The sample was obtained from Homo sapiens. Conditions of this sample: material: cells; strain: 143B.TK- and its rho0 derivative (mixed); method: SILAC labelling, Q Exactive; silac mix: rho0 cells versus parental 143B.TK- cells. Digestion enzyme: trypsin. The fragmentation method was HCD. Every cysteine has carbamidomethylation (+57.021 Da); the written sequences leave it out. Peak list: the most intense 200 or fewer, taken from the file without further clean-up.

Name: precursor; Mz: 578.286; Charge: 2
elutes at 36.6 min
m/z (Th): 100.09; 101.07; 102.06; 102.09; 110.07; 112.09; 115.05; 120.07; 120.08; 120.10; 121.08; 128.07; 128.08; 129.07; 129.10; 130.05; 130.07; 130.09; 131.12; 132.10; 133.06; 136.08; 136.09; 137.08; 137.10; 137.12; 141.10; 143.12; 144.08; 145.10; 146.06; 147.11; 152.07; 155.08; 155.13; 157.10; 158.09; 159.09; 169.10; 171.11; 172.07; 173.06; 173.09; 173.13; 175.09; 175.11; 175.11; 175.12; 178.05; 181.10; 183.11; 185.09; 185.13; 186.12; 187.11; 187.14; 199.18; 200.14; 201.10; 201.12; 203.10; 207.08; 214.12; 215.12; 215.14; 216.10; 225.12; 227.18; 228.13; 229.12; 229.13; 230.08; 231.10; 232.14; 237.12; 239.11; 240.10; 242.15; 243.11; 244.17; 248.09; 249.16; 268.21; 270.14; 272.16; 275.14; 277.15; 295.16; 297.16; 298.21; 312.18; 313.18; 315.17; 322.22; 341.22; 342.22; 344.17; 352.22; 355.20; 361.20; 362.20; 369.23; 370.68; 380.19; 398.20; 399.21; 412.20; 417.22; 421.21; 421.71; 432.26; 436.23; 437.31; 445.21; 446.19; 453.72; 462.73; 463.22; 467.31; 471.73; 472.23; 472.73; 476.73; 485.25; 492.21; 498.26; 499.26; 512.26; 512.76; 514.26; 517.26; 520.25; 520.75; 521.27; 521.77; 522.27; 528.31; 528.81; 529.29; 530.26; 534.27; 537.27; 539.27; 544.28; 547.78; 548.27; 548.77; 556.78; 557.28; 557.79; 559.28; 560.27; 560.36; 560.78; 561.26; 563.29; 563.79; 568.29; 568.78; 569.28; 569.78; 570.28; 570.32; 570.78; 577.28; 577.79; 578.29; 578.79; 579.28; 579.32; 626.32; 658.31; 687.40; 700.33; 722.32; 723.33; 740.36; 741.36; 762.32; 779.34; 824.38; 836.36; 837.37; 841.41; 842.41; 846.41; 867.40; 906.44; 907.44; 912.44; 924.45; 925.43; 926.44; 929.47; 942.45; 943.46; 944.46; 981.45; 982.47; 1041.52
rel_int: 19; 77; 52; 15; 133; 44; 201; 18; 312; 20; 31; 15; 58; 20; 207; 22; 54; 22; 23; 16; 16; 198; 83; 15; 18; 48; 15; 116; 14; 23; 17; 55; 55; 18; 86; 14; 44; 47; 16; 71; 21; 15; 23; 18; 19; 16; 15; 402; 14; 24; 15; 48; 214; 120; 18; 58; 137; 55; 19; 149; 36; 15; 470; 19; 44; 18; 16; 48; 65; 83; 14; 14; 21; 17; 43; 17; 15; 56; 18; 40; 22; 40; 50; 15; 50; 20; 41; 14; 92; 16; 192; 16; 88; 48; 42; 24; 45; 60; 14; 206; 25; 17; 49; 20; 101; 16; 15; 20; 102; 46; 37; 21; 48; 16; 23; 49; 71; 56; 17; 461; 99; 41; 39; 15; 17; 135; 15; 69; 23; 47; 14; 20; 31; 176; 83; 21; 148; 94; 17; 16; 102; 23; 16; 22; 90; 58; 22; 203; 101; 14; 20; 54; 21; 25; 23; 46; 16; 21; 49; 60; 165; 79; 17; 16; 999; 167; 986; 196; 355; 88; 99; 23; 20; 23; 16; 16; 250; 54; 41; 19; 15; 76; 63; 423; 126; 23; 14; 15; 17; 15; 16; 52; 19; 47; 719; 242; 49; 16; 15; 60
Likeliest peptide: (+43.01)-AVTTNQWHR
Confidence: near certain
Chemical formula: C49H74N18O15
Explained intensity: 51%
Cleavages seen: 8 of 8
From protein: SEC23-interacting protein (SEC23IP, Q9Y6Y8)
Protein's organism: Homo sapiens
Order not fixed by the main ion series: none
Ion assignments:
578.29  p++
942.45  y7
214.12  b2
471.73  y7++
841.41  y6
175.12  y1
740.36  y5
943.46  y7 isotope
115.05  b1
578.79  p++ isotope
312.18  y2
521.27  y8++
569.78  p-NH3++
201.12  int. VT
498.26  y3
110.07  imm(H)
842.41  y6 isotope
186.12  a2
421.21  y6++
398.20  b4-H2O
472.23  y7++ isotope
626.32  y4
297.16  b3-H2O
315.17  b3
521.77  y8++ isotope
570.28  p-NH3++ isotope
101.07  imm(Q)
462.73  y7-H2O++
512.26  y8-H2O++
569.28  p-H2O++
1041.52  y8
463.22  y7-NH3++
741.36  y5 isotope
925.43  y7-NH3
944.46  y7 2nd isotope
370.68  y5++
185.09  int. TT-H2O
159.09  imm(W)
421.71  y6++ isotope
112.09  imm(R-NH3)
158.09  y1-NH3
472.73  y7++ 2nd isotope
203.10  int. TT
658.31  b6
512.76  y8-NH3++
522.27  y8++ 2nd isotope
215.12  b2 isotope
926.44  y7-NH3 isotope
173.13  int. VT-CO
216.10  int. TN
243.11  int. NQ
570.78  p-NH3++ 2nd isotope
313.18  y2 isotope
175.11  int. TT-CO
530.26  b5
981.45  b8
399.21  b4-H2O isotope
924.45  y7-H2O
412.20  y6-H2O++
499.26  y3 isotope
183.11  int. VT-H2O
824.38  y6-NH3